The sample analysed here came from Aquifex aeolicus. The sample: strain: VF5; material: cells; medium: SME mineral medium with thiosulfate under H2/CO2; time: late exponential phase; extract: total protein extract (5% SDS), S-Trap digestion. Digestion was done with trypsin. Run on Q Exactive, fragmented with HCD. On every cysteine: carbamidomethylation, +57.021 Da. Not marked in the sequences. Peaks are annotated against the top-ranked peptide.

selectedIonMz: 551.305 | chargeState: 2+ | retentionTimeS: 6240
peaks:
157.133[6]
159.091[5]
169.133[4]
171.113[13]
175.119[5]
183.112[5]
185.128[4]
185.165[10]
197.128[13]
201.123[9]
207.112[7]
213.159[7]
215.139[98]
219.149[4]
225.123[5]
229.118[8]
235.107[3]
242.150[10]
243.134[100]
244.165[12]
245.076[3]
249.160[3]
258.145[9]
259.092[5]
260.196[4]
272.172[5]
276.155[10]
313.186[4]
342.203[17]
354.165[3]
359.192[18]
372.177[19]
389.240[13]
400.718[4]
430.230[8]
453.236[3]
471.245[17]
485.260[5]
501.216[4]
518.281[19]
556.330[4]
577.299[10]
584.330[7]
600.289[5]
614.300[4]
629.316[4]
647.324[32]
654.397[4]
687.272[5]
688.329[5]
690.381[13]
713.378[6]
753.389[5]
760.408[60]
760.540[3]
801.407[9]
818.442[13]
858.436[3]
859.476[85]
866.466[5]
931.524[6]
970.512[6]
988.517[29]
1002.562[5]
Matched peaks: 276.155 is y2, 389.240 is y3, 518.281 is y4, 647.324 is y5, 760.408 is y6, 859.476 is y7, 988.517 is y8, 243.134 is b2, 342.203 is b3, 584.330 is b5, 713.378 is b6, 258.145 is y2-H2O, 629.316 is y5-H2O, 970.512 is y8-H2O, 225.123 is b2-H2O, 215.139 is a2, 556.330 is a5, 185.165 is internal VL-CO, 201.123 is internal EV-CO, 213.159 is internal VL, 229.118 is internal EV, 259.092 is internal EE, 354.165 is internal LEE-H2O, 372.177 is internal LEE, 471.245 is internal EVLE, 485.260 is internal LEEI, 501.216 is internal EEIE
Peptide candidates: {"LEVLEEIEK": 0.99}
Modified residues: none; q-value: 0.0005; Species: Aquifex aeolicus; Measured neutral mass: 1100.595 Da; Residues whose order the peaks leave open: E8-K9